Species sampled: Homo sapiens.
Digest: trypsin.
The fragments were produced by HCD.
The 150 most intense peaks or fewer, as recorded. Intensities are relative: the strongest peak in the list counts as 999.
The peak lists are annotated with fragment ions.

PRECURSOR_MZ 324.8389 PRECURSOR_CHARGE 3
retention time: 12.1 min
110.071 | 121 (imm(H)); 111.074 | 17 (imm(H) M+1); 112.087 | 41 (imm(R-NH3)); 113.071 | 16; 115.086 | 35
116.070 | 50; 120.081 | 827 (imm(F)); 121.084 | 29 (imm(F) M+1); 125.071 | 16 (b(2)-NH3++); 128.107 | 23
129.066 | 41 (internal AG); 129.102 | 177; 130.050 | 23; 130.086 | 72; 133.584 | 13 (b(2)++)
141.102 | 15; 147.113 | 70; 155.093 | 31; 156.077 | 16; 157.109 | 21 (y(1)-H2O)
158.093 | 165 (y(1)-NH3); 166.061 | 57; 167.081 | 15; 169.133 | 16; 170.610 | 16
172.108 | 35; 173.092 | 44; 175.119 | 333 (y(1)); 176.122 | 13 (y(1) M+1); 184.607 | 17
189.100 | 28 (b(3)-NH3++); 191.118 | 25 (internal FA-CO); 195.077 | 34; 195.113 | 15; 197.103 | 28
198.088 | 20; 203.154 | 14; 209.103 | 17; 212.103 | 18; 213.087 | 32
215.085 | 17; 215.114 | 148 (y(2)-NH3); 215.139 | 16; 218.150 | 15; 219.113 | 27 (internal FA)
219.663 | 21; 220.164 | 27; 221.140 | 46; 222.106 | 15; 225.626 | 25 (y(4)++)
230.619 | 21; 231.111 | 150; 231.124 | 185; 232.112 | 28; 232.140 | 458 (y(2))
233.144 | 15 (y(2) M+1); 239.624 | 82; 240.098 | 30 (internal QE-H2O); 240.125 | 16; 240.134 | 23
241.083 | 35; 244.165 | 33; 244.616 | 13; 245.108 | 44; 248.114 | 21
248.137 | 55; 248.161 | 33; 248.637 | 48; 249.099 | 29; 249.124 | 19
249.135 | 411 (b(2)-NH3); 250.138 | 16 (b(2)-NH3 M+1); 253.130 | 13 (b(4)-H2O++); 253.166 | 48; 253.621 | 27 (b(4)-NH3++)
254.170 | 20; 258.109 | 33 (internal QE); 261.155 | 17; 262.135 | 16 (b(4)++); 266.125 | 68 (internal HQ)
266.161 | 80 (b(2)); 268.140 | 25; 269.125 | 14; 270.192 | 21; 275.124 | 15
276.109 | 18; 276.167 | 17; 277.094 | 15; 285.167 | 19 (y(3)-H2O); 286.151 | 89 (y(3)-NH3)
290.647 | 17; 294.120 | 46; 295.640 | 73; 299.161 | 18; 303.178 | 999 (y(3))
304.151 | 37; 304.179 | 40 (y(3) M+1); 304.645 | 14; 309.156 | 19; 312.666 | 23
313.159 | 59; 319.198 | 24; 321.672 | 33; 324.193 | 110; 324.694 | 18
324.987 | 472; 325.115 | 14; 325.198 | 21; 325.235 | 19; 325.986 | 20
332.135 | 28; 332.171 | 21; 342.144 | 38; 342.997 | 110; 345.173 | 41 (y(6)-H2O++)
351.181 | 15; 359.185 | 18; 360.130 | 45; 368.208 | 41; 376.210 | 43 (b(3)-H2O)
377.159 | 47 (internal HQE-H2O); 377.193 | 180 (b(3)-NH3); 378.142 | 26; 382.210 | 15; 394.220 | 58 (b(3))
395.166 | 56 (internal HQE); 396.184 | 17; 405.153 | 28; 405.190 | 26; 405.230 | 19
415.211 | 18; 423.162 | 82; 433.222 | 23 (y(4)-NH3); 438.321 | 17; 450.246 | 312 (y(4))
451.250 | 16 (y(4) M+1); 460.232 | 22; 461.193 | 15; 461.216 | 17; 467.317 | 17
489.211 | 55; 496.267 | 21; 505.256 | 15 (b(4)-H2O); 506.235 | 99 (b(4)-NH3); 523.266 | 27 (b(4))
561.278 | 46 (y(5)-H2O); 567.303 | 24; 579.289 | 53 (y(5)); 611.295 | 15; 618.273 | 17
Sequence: KHQEFAGR
Certainty: 99%
Alternatives: none found
Molecular formula: C42H65N15O12 | Precursor mass error: +1.2 ppm | Intensity explained: 57% | Taxon: Homo sapiens | Residues whose order the peaks leave open: K1-H2